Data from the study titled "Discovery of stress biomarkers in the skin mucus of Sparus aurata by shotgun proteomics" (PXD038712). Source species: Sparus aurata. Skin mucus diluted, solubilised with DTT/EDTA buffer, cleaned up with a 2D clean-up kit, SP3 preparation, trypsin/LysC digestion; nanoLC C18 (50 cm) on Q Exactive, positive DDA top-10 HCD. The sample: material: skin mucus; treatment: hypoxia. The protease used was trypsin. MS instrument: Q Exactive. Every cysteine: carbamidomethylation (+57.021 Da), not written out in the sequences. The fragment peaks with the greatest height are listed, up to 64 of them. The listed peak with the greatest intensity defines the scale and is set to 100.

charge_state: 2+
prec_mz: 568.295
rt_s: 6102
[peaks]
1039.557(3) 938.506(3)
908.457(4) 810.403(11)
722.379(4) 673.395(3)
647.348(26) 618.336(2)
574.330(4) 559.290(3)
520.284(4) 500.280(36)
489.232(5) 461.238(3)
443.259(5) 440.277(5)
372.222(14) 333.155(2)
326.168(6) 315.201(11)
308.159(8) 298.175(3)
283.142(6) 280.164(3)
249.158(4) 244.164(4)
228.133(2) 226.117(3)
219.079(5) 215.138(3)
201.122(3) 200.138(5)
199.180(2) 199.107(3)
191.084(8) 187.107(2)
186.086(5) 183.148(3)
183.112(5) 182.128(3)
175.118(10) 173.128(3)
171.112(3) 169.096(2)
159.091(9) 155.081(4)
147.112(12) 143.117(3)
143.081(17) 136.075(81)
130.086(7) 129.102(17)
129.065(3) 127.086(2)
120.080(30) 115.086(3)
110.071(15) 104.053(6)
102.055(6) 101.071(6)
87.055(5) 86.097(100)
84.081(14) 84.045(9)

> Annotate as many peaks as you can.
y1 = 147.112, y3 = 315.201, y4 = 372.222, y5 = 443.259, y6 = 500.280, y7 = 647.348, y8 = 810.403, b3 = 326.168, b4 = 489.232, y1-H2O = 129.102, y1-NH3 = 130.086, y2-H2O = 200.138, y2-NH3 = 201.122, b3-H2O = 308.159, a1 = 84.045, a3 = 298.175, a4 = 461.238, p-H2O^2 = 559.290, int GP-CO = 127.086, int GA = 129.065, int GP = 155.081, int PA = 169.096, int GAG = 186.086, int TI = 215.138, int AGP = 226.117, int FGAG = 333.155, K-NH3 immonium = 84.081, L/I immonium = 86.097, Q immonium = 101.071, F immonium = 120.080, Y immonium = 136.075

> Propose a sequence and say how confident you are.
[Gln->pyro-Glu]-QTIYFGAGPAK
Reliability: very strong

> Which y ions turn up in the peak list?
y1, y3, y4, y5, y6, y7 and y8.